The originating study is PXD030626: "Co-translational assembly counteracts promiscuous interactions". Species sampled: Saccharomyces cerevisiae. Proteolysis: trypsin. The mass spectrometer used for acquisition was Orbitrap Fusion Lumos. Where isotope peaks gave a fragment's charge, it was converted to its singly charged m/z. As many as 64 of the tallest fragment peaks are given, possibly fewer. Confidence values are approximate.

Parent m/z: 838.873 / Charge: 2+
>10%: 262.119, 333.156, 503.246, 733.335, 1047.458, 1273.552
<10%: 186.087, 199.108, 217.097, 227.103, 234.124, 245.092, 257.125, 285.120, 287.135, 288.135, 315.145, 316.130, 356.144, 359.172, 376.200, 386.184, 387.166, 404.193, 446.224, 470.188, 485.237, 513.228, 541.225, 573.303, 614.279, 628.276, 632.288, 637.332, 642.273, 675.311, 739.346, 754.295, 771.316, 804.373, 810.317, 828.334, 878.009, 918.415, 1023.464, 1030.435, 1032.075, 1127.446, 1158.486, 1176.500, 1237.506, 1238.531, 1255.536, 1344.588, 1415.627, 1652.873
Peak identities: {"y4+": 446.224, "y5+ +G": 503.246, "y6+ +E": 632.288, "y7+ +T": 733.335, "y8+ +A": 804.373, "y9+ +N": 918.415, "y10+ +E": 1047.458, "y11+ +E": 1176.500, "y12+ +P": 1273.552, "y13+ +A": 1344.588, "b2+ +FN": 262.119, "b3+ +A": 333.156, "b4+ +A": 404.193, "y5-H2O+": 485.237, "y6-H2O+": 614.279, "y10-NH3+": 1030.435, "y11-H2O+": 1158.486, "y12-H2O+": 1255.536, "y12-H2O++": 628.276, "b2-NH3+": 245.092, "b3-H2O+": 315.145, "b3-NH3+": 316.130, "b4-H2O+": 386.184, "b4-NH3+": 387.166, "a2+": 234.124, "a4+": 376.200, "internal-NA": 186.087, "internal-PE-CO": 199.108, "internal-PE": 227.103, "internal-NAA": 257.125, "internal-NAT": 287.135, "internal-PEE": 356.144, "internal-PEEN": 470.188, "internal-PEENA": 541.225, "internal-PEENAT": 642.273}
Peptide call: FNAAPEENATEGPSDK, firm
Modified residues: none
Cleavages seen: 11 of 15
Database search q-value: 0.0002
Organism: Saccharomyces cerevisiae
Neutral mass: 1675.731 Da
Order taken from the database: F1-N2, P13-K16